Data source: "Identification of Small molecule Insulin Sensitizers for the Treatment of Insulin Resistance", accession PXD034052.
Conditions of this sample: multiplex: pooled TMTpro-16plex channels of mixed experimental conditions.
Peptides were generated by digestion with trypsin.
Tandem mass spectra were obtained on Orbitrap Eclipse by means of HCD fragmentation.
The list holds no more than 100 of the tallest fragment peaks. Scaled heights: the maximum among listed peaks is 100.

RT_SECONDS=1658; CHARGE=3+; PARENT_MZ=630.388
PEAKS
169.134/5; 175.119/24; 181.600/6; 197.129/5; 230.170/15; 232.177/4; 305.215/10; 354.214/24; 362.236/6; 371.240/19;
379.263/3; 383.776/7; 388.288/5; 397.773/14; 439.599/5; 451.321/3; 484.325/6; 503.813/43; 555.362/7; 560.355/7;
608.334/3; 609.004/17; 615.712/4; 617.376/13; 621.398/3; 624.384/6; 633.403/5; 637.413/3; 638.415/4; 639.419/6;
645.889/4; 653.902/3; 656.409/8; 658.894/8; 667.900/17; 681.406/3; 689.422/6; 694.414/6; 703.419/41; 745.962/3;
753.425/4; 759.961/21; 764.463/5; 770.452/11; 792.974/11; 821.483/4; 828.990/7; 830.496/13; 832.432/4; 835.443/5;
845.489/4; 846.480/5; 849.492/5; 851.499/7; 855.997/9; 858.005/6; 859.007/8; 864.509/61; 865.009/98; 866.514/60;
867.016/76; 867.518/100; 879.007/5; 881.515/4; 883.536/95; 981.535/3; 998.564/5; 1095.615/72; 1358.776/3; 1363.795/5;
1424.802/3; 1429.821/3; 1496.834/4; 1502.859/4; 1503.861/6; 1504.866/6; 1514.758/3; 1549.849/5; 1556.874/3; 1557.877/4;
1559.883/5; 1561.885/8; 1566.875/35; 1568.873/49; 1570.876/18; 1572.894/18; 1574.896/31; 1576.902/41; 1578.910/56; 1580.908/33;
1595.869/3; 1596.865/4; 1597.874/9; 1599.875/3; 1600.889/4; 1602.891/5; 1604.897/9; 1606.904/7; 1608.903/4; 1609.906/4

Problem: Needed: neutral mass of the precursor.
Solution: 1888.142 Da [(m/z − 1.00728) × 3].

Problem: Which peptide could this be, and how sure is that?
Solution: (tmtpro)-GK(tmtpro)PDLNTALPVR
ID confidence: almost certain, 99%

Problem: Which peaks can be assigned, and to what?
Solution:
175.119  y1
305.215  tag ion
354.214  y3-NH3
362.236  b1
371.240  y3
397.773  b2++
484.325  y4
503.813  b4++
555.362  y5
560.355  b5++
617.376  b6++
624.384  prec-H2O+++
656.409  y6
658.894  b7-H2O++
667.900  b7++
694.414  b8-H2O++
703.419  b8++
753.425  y7-NH3
759.961  b9++
764.463  y11++
770.452  y7
866.514  y8-NH3
883.536  y8
981.535  y9-NH3
998.564  y9
1095.615  y10

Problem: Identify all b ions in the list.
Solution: b1, b2, b4, b5, b6, b7, b8 and b9.

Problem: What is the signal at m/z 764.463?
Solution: Identity of m/z 764.463: y11++ - the last 11 residues (KPDLNTALPVR), charge 2+.

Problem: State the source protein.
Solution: Methyl-CpG-binding domain protein 3 (Mbd3, Q9Z2D8), residues 91 to 102.